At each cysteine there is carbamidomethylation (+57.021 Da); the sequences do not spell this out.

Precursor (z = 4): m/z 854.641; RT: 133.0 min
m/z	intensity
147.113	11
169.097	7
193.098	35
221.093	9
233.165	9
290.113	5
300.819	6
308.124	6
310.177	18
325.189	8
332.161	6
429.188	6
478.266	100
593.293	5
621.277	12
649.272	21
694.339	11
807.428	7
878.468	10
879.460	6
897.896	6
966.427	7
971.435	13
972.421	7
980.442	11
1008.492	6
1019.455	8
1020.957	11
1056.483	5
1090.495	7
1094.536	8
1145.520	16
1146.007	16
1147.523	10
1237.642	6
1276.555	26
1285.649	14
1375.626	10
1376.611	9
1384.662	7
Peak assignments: no assignments
Rank 1: unassigned

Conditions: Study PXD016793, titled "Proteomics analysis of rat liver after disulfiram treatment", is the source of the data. The origin of the sample is Rattus norvegicus. The peptides come from proteins digested with trypsin. Note that the data were acquired on Q Exactive with HCD fragmentation.